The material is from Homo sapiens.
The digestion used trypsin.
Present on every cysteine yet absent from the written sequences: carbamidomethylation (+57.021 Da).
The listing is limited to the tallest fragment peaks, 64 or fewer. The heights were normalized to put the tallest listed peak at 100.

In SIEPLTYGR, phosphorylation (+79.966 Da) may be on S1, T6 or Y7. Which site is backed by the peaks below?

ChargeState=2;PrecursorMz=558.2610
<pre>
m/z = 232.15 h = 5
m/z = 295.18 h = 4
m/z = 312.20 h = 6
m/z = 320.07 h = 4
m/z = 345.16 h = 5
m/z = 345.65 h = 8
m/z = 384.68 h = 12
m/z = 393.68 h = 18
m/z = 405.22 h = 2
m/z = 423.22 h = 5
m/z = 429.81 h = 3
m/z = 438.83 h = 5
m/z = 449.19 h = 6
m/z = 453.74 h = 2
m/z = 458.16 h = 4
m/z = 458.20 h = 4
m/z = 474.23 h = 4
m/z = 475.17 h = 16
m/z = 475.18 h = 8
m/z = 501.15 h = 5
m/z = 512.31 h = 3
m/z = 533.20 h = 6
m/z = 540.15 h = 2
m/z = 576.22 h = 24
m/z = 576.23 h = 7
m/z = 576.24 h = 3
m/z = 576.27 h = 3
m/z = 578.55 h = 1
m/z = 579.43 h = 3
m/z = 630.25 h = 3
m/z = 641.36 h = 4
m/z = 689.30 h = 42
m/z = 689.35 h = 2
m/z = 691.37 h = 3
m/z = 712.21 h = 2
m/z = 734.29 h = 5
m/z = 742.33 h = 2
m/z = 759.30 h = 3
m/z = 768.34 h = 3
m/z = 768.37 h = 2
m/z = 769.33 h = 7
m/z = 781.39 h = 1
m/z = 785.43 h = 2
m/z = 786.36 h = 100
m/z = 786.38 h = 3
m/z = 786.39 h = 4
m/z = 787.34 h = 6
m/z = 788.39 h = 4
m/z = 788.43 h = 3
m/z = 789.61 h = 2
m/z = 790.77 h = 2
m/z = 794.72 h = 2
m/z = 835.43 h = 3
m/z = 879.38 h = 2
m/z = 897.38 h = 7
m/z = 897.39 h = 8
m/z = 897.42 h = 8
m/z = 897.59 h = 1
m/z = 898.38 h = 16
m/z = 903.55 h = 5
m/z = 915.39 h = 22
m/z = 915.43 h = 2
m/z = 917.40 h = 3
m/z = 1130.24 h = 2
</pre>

The answer is Y7, corresponding to SIEPLTY(ph)GR. Localization to Y7 is in line with y3 at 475.17 and b6 at 641.36; localization to T6 is not. A fit to y4 at 576.22, y5 at 689.30 and y6 at 786.36 is obtained with Y7 and not with S1.

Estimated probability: 0.99
Annotation: 786.36 [y6] | 689.30 [y5] | 576.22 [y4] | 915.39 [y7] | 393.68 [y6(2+)] | 475.17 [y3] | 898.38 [y7-NH3] | 384.68 [y6-H2O(2+)] | 897.39 [y7-H2O] | 769.33 [y6-NH3] | 449.19 [y7-H2O(2+)] | 345.16 [y5(2+)] | 641.36 [b6] | 458.20 [y7(2+)] | 768.34 [y6-H2O]